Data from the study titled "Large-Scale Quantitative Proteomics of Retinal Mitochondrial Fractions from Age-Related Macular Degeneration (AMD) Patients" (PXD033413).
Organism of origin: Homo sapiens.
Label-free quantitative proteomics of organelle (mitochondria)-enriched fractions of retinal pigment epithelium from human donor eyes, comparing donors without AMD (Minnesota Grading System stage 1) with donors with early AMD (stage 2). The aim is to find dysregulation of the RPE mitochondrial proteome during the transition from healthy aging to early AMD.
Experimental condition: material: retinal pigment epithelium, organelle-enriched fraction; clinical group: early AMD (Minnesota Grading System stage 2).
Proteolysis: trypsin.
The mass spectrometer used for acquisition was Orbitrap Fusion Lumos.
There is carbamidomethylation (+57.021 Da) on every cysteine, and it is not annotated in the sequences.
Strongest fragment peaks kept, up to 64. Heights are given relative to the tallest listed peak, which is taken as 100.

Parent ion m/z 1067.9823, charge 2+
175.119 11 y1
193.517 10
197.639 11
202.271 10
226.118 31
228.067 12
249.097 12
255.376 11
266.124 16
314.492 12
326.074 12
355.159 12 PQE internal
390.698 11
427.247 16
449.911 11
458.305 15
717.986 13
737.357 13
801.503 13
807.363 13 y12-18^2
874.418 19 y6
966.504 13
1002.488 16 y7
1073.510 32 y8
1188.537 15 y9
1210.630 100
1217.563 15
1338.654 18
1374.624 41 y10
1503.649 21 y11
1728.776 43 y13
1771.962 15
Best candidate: YDKPQEWDAQFFNYQR (prob. 99%)
Molecular formula: C99H131N25O29
Error: -2.1 ppm
Matched intensity: 36%
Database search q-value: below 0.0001
Neutral mass: 2133.950 Da
Residues the ladder does not order: Y1-K3, P4-Q5, F11-Q15